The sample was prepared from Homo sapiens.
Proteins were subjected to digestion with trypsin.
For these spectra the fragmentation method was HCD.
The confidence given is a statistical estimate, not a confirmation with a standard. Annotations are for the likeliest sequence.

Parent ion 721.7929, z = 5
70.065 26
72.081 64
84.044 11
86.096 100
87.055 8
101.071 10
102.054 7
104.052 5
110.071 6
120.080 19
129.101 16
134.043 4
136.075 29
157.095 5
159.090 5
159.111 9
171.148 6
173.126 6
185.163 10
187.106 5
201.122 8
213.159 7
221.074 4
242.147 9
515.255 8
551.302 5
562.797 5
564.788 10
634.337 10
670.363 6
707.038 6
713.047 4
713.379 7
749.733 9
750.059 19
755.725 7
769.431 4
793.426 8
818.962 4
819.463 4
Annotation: 769.431 y12++ | 818.962 y13++ +V | 713.047 y18+++ | 755.725 y19+++ +Q | 793.426 y20+++ +I | 187.106 b2 +SV | 515.255 b9++ | 564.788 b10++ +V | 159.111 a2 | 173.126 int. SL-CO | 185.163 int. VI-CO | 201.122 int. SL | 213.159 int. VI | 242.147 int. IQ | 70.065 imm P | 72.081 imm V | 84.044 imm E-H2O | 86.096 imm L/I | 87.055 imm N | 101.071 imm Q | 102.054 imm E | 110.071 imm H | 120.080 imm F | 136.075 imm Y | 713.379 y18+++ iso1 | 819.463 y13++ iso1
Proposed peptides:
- SVYAHFPINVVIQENGSLVEIRNFLGEKYIR, 0.90
Matched intensity: 79%
Cleavages seen: 8 of 30
From protein: Large ribosomal subunit protein uL6 (RPL9, P32969)
Position in protein: 94-124
Measured neutral mass: 3603.928 Da